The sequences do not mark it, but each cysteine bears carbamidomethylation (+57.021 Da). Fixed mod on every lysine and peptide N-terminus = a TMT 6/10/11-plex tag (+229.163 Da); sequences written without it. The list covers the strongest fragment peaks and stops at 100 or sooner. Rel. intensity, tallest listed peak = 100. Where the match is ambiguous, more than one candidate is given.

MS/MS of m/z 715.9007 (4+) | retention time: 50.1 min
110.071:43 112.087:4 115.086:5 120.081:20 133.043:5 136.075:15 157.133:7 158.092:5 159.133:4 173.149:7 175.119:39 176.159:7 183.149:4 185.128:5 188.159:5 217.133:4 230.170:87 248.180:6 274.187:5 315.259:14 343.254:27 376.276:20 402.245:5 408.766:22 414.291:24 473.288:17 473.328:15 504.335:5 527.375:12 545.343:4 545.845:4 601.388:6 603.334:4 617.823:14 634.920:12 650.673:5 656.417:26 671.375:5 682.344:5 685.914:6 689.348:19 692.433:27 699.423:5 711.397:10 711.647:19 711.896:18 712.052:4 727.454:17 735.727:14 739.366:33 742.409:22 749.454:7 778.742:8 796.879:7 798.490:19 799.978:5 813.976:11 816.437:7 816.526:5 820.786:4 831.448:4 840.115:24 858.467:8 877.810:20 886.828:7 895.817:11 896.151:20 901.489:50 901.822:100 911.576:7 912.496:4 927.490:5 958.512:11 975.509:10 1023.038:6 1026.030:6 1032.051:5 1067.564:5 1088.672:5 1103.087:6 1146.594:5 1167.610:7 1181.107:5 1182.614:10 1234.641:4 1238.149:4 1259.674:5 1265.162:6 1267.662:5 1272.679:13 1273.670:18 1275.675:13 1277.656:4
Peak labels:
| m/z | ion |
|---|---|
| 112.087 | R-17 immonium |
| 133.043 | C(cam) immonium |
| 157.133 | internal AL-28 |
| 158.092 | y1-17 |
| 175.119 | y1 |
| 185.128 | internal AL |
| 230.170 | cleaved tag |
| 315.259 | a1 |
| 343.254 | b1 |
| 402.245 | y4 |
| 408.766 | y6(2+) |
| 414.291 | b2 |
| 473.288 | y7(2+) |
| 527.375 | b3 |
| 617.823 | y9(2+) |
| 634.920 | b8(2+) |
| 650.673 | y13(3+) |
| 656.417 | b4 |
| 682.344 | y10(2+) |
| 692.433 | b9(2+) |
| 711.397 | precursor-18(4+) |
| 711.647 | precursor-17(4+) |
| 711.896 | precursor-17(4+) iso1 |
| 712.052 | y15(3+) |
| 727.454 | b5 |
| 735.727 | y16(3+) |
| 739.366 | y11(2+) |
| 749.454 | b10(2+) |
| 778.742 | y17(3+) |
| 796.879 | y12(2+) |
| 798.490 | b6 |
| 813.976 | b11(2+) |
| 816.437 | y18(3+) |
| 816.526 | y6 |
| 840.115 | y19(3+) |
| 858.467 | b18(3+) |
| 896.151 | b19(3+) |
| 911.576 | b7 |
| 958.512 | b13(2+) |
| 975.509 | y13(2+) |
| 1023.038 | b14(2+) |
| 1032.051 | y14(2+) |
| 1067.564 | y15(2+) |
| 1103.087 | y16(2+) |
| 1167.610 | y17(2+) |
| 1234.641 | y9 |
| 1259.674 | y19(2+) |
Proposed peptide: LALEAAIKDNECEEGKGGIR, probability 0.99
Modified residues: only the fixed ones
Molecular formula: C114[13C]12H213N30[15N]3O39S
Error: +0.1 ppm
Backbone bonds with an ion: 16 of 19
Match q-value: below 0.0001
Organism: Mus musculus
Order taken from the database: C12-E13, G15-K16

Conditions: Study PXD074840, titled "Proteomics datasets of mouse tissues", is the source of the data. The sample was obtained from Mus musculus. The proteins were cleaved with trypsin. Fragmentation by HCD; spectra measured on Orbitrap Exploris 240.